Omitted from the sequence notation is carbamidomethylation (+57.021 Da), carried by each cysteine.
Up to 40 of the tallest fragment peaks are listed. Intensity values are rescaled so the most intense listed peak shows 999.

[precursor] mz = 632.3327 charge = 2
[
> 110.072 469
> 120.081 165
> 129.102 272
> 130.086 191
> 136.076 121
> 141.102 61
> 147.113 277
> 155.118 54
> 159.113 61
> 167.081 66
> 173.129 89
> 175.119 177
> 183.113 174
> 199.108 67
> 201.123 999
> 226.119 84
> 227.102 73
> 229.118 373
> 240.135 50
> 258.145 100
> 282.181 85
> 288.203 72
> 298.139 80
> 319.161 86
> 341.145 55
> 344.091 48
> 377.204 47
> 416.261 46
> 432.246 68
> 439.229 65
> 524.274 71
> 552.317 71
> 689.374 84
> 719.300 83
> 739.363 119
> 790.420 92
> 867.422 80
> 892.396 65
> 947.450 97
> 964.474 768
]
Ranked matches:
- LSVPQDTNYVK - confident, 99%
PTMs: none
Elemental formula: C56H90N14O19
Calculated monoisotopic mass: 1262.6507 Da
Error: +0.1 ppm
Explained intensity: 57%
Precursor neutral mass: 1262.651 Da
Peaks accounted for: y1 +K (147.113), y6 (739.363), y7 +Q (867.422), y8 +P (964.474), b2 +LS (201.123), y1-H2O (129.102), y1-NH3 (130.086), y8-NH3 (947.450), b2-H2O (183.113), b3-H2O (282.181), a2 (173.129), int PQ (226.119), int PQD (341.145), int PQDTNY (719.300), Imm-Y (136.076)

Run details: Organisms in this study: Spodoptera frugiperda and Trichoplusia ni. Sample details: strain: Sf21; material: cells; extract: tryptic peptides, high pH reversed-phase prefractionated; method: MaxQuant Andromeda peak list, HCD FTMS. The peptides result from digestion with trypsin. The software merged each recognised isotope cluster into one peak at charge 1.